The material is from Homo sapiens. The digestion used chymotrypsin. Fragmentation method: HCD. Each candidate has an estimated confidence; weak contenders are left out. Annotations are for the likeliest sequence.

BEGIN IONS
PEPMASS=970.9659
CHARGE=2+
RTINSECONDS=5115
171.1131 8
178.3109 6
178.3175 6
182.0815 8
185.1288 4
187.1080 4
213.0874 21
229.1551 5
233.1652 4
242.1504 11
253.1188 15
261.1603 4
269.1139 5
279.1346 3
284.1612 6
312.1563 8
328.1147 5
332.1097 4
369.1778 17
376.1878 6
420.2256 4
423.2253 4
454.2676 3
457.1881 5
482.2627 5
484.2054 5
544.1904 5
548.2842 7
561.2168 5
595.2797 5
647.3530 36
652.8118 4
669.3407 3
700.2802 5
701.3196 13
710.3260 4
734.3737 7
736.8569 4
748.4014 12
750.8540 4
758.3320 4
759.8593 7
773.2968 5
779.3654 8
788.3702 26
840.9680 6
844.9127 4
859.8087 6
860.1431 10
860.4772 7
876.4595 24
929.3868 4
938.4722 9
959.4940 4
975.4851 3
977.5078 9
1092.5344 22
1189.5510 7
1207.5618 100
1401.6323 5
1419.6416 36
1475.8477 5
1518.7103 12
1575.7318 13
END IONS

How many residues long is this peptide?
18 residues.

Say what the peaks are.
171.1131 int. GL; 182.0815 y1; 185.1288 int. LA; 213.0874 int. DP; 242.1504 int. GLA; 253.1188 y2; 312.1563 int. PDV; 328.1147 int. DDP; 332.1097 int. TDD; 369.1778 int. PDVG; 420.2256 b4; 423.2253 y4; 482.2627 int. PDVGL; 548.2842 b5; 647.3530 b6; 734.3737 y7; 748.4014 b7; 876.4595 b8; 959.4940 b9-H2O; 977.5078 b9; 1092.5344 b10; 1189.5510 b11-H2O; 1207.5618 b11; 1401.6323 b13-H2O; 1419.6416 b13; 1518.7103 b14; 1575.7318 b15

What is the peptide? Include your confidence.
PPPQQVTQTDDPDVGLAY (confident)

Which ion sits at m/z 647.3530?
The peak at m/z 647.3530 belongs to b6, i.e. the first 6 residues (PPPQQV), charge 1+.